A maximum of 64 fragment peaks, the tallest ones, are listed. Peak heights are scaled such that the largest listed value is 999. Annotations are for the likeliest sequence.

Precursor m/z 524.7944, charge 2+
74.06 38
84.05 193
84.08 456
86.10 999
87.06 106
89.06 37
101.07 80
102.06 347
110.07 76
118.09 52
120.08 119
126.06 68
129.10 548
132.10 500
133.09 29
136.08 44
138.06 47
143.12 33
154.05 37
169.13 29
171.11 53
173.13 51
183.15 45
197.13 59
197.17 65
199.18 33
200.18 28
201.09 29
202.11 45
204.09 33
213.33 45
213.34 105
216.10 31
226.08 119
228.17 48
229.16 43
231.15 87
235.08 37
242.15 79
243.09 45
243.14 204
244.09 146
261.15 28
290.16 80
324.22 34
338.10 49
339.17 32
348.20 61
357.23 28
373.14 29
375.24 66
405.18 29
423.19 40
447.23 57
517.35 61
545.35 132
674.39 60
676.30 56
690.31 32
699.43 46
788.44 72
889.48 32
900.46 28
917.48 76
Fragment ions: 132.10: y1 | 261.15: y2 | 228.17: b2 | 375.24: b3 | 545.35: b5 | 674.39: b6 | 788.44: b7 | 917.48: b8 | 243.14: y2-18 | 357.23: b3-18 | 900.46: b8-17 | 200.18: a2 | 517.35: a5 | 889.48: a8 | 373.14: internal-ENE | 447.23: internal-FGLE | 84.05: imm E-18 | 84.08: imm K-17 | 86.10: imm L/I | 87.06: imm N | 102.06: imm E | 120.08: imm F
First choice: KVFGLENEL
How sure: near certain
Runners-up: none
Molecular formula: C48H77N11O15
Monoisotopic mass: 1047.5601 Da
Matched intensity: 57%
Cleavages seen: 6 of 8
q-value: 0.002
Protein match: Coiled-coil domain-containing protein 77 (CCDC77, Q9BR77)
Position in protein: 477-485
Organism: Homo sapiens
Measured neutral mass: 1047.574 Da

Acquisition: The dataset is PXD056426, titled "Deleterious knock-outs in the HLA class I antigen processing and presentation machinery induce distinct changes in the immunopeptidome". Sample: Homo sapiens. Sample details: strain: HAP1; material: cultured cells; extract: HLA class I immunopeptides (W6/32 immunoprecipitation). The peptides were measured without protease digestion. Instrument and fragmentation method: Q Exactive HF, HCD.